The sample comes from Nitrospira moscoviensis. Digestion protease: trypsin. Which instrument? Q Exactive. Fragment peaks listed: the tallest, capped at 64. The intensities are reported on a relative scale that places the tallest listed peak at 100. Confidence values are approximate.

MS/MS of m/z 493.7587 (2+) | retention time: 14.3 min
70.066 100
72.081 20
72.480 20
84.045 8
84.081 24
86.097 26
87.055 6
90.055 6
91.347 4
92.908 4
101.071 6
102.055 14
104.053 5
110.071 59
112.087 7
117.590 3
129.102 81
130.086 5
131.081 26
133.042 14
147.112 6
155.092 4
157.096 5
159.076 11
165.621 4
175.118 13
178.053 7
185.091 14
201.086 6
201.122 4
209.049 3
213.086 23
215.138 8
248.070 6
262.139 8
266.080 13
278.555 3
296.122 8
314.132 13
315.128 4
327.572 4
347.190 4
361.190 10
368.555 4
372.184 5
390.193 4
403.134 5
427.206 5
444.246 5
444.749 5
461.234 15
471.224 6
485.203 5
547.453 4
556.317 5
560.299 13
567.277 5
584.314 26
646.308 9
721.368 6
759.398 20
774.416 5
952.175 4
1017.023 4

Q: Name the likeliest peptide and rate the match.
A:
1. PDTIVAQDK (99%)

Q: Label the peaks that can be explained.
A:
Imm-P	70.066
Imm-V	72.081
Imm-Q-NH3	84.045
Imm-K-NH3	84.081
Imm-L/I	86.097
Imm-Q	101.071
y1-H2O	129.102
y1-NH3	130.086
y1	147.112
a2	185.091
b2	213.086
y2	262.139
b3-H2O	296.122
b3	314.132
int(AQD)	315.128
y3-H2O	372.184
y3	390.193
y4	461.234
y5	560.299

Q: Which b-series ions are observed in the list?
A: b2 and b3.

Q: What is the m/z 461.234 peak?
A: mz=461.234; ion=y4; description=the last 4 residues (AQDK), charge 1+

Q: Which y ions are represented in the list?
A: y1, y2, y3, y4 and y5.

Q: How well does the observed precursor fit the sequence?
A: Computed m/z 493.7613, giving -5.2 ppm error.